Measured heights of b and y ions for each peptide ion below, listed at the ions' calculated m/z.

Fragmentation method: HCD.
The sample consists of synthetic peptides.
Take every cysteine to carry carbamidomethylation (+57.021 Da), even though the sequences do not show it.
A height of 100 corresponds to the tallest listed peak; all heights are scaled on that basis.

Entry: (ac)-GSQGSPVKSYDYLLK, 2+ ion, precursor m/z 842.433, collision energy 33
147.113/100% = y1
187.071/10% = b2
260.197/100% = y2
315.130/25% = b3
372.151/62% = b4
373.281/23% = y3
459.183/28% = b5
536.344/32% = y4
574.765/7% = b11^2
613.345/14% = y10^2
655.305/10% = b7
656.861/6% = y11^2
685.372/16% = y12^2
783.400/5% = b8
814.435/7% = y6
870.432/11% = b9
901.467/23% = y7
1029.562/19% = y8
1033.495/6% = b10
1148.522/76% = b11
1225.683/33% = y10
1311.585/12% = b12
1424.669/8% = b13

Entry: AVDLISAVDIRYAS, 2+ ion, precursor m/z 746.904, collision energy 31
171.113/13% = b2
177.087/15% = y2
286.140/84% = b3
399.224/46% = b4
496.251/9% = y4
512.308/6% = b5
599.340/10% = b6
609.336/42% = y5
724.362/22% = y6
823.431/25% = y7
894.468/64% = y8
981.500/100% = y9
1094.584/28% = y10
1153.658/3% = b11
1207.668/4% = y11
1316.721/6% = b12
1322.695/9% = y12

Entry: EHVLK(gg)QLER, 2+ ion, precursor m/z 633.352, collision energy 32
175.119/15% = y1
267.109/71% = b2
304.162/9% = y2
366.177/38% = b3
417.246/10% = y3
479.261/5% = b4
545.304/24% = y4
546.296/4% = b8^2
568.830/21% = y8^2
787.442/48% = y5
900.526/100% = y6
999.595/91% = y7
1091.584/2% = b8